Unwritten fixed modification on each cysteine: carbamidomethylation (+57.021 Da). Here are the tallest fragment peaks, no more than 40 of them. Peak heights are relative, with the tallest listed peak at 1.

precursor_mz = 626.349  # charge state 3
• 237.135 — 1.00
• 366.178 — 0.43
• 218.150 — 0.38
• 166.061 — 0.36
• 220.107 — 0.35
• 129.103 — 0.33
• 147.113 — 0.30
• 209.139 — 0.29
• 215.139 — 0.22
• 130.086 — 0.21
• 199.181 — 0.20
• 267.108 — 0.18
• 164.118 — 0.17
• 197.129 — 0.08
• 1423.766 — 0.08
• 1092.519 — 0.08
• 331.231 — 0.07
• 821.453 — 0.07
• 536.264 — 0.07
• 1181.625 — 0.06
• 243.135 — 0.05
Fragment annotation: 237.135 -> b2; 366.178 -> b3; 218.150 -> y2; 129.103 -> y1-H2O; 147.113 -> y1; 209.139 -> a2; 215.139 -> internal-EI-CO; 130.086 -> y1-NH3; 267.108 -> internal-HE; 197.129 -> internal-VP; 331.231 -> y3; 243.135 -> internal-EI
Putative IDs:
- VHEIMAEEGVRVPVIAK [highly likely, 90%]
Elemental formula: C83H141N23O24S; Calculated mass: 1876.0241 Da; Matched intensity: 71%; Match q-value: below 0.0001; Measured neutral mass: 1876.025 Da; Order not fixed by the main ion series: V1-H2, I4-V14

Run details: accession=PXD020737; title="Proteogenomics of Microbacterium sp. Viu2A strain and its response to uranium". Sample: Microbacterium sp. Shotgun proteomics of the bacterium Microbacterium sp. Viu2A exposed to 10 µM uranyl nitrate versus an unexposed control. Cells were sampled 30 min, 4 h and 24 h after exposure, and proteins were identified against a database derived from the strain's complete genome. Experimental condition: strain: Viu2A. Peptides were generated by digestion with trypsin. Acquired on Q Exactive HF.